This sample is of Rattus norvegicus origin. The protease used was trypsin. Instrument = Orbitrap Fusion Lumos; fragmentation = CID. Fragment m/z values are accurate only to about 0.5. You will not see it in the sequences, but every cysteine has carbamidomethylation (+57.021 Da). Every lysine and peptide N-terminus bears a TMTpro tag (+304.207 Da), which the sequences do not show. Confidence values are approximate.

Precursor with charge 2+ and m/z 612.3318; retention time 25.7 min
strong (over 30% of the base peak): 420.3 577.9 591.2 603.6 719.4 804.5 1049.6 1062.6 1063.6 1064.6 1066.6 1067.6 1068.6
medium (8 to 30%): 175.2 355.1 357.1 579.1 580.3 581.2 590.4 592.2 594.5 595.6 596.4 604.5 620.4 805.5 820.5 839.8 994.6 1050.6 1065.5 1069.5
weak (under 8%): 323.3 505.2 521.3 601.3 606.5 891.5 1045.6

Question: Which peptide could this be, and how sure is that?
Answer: DTVVTNDR - 98%

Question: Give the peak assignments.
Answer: 175.2 is y1, 505.2 is y4, 804.5 is y7, 420.3 is b1, 521.3 is b2, 620.4 is b3, 719.4 is b4, 820.5 is b5, 1049.6 is b7, 603.6 is p-H2O^2+, 805.5 is y7 13C, 1050.6 is b7 13C

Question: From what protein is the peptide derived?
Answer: Plasma alpha-L-fucosidase (Fuca2, Q6AYS4), residues 247 to 254.

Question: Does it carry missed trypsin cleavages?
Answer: There are none.

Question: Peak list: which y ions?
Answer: y1, y4 and y7.